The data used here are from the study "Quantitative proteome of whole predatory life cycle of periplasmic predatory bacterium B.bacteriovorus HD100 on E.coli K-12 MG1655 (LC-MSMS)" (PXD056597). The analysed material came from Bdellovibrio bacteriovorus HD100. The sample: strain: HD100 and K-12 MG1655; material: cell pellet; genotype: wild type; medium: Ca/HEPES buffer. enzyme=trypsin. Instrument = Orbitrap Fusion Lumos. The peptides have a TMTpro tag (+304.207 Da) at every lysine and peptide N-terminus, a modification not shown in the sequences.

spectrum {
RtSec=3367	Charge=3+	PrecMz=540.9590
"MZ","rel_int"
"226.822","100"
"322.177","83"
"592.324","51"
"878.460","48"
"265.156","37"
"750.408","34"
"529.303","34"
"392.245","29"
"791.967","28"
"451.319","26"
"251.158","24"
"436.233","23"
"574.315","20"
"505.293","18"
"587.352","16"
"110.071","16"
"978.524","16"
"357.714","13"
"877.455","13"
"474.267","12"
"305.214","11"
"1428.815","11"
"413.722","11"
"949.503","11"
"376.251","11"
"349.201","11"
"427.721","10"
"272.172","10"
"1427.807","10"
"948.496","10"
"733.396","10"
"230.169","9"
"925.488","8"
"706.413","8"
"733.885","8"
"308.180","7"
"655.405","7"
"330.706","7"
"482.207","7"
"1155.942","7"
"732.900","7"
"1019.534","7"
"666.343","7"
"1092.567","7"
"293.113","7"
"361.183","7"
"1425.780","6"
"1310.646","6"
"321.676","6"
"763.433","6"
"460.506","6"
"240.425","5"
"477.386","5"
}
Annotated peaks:
361.183	y3
474.267	y4
587.352	y5
750.408	y6
978.524	y8
1092.567	y9
392.245	b1
529.303	b2
265.156	b2^2
322.177	b3^2
436.233	b5^2
427.721	b5-NH3^2
110.071	imm. H
305.214	cleaved tag
Top candidate: SHNVEYLLGER (prob. 0.99)
Mods: only the fixed ones
Share of listed intensity explained: 37%
Cleavages seen: 7 of 10
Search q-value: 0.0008
Organism: Bdellovibrio bacteriovorus
Precursor neutral mass: 1619.855 Da